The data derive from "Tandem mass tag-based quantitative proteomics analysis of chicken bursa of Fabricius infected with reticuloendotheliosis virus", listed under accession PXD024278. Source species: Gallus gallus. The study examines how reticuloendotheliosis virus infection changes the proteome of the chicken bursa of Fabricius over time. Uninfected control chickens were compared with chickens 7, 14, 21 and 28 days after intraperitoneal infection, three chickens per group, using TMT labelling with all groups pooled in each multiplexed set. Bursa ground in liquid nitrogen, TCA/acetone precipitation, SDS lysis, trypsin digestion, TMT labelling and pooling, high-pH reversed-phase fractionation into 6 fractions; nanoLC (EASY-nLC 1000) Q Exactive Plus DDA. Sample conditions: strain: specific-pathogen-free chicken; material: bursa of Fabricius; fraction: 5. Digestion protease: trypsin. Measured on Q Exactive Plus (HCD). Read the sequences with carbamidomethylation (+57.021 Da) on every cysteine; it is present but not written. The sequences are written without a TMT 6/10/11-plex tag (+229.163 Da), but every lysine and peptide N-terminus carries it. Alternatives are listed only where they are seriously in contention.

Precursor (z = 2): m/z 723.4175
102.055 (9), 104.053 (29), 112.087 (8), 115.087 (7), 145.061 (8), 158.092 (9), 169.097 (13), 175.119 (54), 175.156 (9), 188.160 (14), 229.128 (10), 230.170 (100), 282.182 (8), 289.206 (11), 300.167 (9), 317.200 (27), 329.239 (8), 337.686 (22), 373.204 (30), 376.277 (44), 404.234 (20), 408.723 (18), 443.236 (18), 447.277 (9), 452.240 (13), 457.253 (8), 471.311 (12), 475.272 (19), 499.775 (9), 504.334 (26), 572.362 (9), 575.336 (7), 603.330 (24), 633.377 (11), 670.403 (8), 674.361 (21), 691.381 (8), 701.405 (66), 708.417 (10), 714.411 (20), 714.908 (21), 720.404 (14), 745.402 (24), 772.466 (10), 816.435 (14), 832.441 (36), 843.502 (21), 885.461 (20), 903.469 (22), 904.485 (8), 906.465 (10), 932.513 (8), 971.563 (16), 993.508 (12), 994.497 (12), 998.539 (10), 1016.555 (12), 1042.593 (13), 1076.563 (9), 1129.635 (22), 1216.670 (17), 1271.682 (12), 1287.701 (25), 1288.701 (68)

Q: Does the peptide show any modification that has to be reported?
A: No, there is none to report.

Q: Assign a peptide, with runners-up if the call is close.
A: SSAQAAASLLAAR (very high, 99%)

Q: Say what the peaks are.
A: [(230.170, "tag ion"), (175.119, "y1"), (317.200, "b1"), (603.330, "b4"), (745.402, "b6"), (903.469, "b8"), (1129.635, "b10"), (674.361, "b5"), (714.908, "prec-17(2+)"), (843.502, "y9"), (404.234, "b2"), (714.411, "prec-18(2+)"), (885.461, "b8-18"), (475.272, "b3"), (971.563, "y10"), (816.435, "b7"), (1042.593, "y11"), (1016.555, "b9"), (289.206, "a1"), (229.128, "y2-17"), (998.539, "b9-18"), (772.466, "y8"), (300.167, "y3-17"), (158.092, "y1-17"), (447.277, "a3"), (112.087, "imm(R-17)"), (457.253, "b3-18"), (575.336, "a4")]

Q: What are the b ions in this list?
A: b1, b2, b3, b4, b5, b6, b7, b8, b9 and b10.

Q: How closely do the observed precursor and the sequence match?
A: Calculated m/z 723.4173 implies an error of +0.3 ppm.